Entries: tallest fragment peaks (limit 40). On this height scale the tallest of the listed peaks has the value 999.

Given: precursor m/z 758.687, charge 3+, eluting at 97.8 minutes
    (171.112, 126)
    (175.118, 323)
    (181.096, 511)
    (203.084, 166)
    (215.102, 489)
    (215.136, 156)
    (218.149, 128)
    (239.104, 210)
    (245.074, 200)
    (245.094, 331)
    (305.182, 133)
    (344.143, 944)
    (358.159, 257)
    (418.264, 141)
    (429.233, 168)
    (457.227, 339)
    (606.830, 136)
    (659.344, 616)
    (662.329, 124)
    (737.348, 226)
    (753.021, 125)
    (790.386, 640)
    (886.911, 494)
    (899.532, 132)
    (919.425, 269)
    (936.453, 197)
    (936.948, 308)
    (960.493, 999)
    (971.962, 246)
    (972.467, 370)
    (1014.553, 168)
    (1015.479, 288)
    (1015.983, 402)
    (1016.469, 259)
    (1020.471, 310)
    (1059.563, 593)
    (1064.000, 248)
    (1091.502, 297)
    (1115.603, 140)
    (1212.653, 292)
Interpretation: unidentified
Measured neutral mass: 2273.039 Da

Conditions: Protease used: trypsin. The spectra come from Q Exactive, and fragmentation was by HCD.